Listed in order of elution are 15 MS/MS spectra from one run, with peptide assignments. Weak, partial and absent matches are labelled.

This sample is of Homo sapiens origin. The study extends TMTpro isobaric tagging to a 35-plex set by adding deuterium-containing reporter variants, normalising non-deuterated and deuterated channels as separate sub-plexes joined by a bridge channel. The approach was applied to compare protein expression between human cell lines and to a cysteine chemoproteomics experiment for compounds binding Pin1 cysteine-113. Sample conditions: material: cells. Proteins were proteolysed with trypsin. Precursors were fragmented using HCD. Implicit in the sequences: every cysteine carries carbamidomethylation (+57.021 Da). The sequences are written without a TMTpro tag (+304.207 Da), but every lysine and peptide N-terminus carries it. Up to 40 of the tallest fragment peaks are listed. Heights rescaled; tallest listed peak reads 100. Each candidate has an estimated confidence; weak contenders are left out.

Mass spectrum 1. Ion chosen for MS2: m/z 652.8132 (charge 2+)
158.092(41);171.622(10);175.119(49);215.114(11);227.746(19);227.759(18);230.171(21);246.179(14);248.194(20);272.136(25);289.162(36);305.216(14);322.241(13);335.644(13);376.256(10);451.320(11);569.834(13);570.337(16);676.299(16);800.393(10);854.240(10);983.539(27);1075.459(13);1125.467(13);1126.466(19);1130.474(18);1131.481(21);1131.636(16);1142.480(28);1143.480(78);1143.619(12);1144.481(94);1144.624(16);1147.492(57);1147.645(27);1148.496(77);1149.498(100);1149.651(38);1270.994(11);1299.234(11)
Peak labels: nothing assigned
Peptide matches: not identified

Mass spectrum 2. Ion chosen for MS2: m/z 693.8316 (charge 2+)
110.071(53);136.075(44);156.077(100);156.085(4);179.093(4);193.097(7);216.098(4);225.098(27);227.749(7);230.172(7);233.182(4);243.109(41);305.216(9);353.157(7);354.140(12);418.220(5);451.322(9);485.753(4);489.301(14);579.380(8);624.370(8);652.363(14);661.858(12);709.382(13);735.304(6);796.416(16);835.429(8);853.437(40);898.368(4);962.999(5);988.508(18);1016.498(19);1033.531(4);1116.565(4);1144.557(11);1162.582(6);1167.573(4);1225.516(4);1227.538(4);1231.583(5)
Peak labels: nothing assigned
Peptide matches: none found

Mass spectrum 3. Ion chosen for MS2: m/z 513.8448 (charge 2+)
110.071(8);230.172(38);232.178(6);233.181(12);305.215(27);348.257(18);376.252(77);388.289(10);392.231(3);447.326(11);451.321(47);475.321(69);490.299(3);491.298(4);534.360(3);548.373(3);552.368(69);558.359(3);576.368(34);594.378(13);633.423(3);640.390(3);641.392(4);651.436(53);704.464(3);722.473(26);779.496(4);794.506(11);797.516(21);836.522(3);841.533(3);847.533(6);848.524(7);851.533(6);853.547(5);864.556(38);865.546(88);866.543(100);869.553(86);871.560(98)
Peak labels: nothing assigned
Peptide matches: unassigned

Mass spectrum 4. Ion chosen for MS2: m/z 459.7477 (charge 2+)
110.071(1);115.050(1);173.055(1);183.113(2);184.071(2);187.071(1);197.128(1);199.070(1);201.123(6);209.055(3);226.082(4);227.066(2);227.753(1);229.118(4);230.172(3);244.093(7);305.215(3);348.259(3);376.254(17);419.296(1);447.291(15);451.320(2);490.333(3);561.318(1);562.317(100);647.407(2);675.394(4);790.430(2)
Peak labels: nothing assigned
Peptide matches: no peptide assigned

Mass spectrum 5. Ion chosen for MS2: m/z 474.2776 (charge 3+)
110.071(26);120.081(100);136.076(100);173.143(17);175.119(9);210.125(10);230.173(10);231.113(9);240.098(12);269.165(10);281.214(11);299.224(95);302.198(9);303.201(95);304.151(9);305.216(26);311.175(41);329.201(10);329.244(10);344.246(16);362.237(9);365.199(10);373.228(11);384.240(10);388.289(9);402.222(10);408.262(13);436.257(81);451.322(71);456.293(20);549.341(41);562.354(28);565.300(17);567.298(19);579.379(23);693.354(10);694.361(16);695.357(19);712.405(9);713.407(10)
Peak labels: nothing assigned
Peptide matches: unassigned

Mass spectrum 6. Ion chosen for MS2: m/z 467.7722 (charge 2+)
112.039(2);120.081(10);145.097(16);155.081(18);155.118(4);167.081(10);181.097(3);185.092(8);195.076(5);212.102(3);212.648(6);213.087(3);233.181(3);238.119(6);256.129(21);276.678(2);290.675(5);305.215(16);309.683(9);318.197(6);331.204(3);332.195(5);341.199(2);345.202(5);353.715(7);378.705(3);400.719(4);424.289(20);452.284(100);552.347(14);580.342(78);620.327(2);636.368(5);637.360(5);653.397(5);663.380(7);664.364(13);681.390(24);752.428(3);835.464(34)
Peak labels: nothing assigned
Peptide matches: not identified

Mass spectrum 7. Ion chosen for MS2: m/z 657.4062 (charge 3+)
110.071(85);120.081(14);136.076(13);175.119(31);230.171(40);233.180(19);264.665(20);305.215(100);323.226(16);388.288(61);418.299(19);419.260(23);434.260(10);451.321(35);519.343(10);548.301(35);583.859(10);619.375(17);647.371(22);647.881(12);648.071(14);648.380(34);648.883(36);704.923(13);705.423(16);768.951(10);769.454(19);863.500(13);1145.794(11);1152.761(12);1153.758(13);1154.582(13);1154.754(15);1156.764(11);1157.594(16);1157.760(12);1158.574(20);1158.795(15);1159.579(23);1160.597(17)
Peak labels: nothing assigned
Peptide matches: no reliable match

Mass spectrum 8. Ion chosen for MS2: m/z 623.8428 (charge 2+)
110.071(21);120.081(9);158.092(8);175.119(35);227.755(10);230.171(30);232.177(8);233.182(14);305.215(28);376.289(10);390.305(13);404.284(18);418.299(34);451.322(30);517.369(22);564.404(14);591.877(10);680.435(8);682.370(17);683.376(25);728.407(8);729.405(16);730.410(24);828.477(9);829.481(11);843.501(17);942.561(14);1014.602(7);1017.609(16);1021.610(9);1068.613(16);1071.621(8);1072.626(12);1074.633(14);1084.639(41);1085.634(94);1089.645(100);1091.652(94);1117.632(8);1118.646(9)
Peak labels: nothing assigned
Peptide matches: not identified

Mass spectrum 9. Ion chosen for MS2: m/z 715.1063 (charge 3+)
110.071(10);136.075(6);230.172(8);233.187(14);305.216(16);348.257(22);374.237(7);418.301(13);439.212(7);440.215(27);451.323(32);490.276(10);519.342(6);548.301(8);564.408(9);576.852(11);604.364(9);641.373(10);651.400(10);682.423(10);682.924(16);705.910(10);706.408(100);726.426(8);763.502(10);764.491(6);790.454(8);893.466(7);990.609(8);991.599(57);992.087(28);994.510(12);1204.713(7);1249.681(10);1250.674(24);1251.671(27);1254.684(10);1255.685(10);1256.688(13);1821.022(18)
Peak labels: nothing assigned
Peptide matches: no peptide assigned

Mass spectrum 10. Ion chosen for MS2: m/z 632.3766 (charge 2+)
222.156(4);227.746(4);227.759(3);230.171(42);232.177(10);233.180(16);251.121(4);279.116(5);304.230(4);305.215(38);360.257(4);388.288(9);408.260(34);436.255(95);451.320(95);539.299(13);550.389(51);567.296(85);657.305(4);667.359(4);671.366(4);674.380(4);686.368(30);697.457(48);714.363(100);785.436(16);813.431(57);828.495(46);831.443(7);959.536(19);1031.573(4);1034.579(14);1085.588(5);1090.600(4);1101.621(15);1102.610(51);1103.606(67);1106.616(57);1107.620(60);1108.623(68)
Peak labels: nothing assigned
Peptide matches: none found

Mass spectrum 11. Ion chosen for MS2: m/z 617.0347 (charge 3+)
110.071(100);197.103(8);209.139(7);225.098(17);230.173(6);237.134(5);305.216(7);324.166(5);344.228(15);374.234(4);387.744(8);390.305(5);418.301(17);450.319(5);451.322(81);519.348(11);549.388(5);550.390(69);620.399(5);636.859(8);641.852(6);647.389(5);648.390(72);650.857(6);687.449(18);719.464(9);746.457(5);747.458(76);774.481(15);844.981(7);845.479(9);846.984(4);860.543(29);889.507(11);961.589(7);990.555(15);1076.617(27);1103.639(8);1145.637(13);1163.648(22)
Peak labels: nothing assigned
Peptide matches: none found
A peptide near this m/z would explain some peaks: LTEVLTDSHVK [z=3] - y1 451.322, b2 519.348, y2 550.390, b3 648.390, y3 687.449, b4 747.458, y4 774.481, b5 860.543, y5 889.507, b6 961.589, y6 990.555, b7 1076.617, y7 1103.639, b8 1163.648

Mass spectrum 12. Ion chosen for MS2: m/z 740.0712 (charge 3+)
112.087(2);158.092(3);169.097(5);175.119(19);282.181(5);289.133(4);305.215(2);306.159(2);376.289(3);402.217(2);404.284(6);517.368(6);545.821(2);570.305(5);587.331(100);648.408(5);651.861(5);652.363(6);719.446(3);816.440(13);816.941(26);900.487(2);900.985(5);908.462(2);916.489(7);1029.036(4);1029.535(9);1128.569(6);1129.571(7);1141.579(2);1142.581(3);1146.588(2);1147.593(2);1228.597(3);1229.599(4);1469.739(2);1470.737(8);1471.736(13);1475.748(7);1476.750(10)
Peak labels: nothing assigned
Peptide matches: unassigned

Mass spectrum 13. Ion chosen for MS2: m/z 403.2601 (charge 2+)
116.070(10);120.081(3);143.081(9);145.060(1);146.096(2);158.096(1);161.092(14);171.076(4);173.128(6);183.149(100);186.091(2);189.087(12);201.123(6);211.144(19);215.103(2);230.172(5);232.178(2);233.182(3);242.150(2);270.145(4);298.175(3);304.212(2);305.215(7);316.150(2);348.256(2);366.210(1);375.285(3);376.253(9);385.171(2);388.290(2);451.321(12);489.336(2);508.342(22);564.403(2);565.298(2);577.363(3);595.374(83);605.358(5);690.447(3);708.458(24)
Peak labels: nothing assigned
Peptide matches: none found

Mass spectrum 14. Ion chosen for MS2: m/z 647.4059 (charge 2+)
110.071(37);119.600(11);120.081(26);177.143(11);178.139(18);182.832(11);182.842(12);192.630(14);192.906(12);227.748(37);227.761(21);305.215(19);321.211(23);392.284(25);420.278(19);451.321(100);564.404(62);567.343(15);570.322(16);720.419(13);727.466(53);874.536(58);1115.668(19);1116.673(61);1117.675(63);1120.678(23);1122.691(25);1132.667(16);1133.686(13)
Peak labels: nothing assigned
Peptide matches: no reliable match

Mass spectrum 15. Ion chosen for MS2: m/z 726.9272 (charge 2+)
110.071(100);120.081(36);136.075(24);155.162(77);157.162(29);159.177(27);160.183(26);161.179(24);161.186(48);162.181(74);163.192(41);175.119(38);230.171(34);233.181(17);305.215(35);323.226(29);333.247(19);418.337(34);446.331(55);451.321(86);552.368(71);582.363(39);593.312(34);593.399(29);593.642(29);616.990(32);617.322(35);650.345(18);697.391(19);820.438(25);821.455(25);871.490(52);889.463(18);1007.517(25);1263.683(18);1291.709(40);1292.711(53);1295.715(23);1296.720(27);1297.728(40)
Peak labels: nothing assigned
Peptide matches: unknown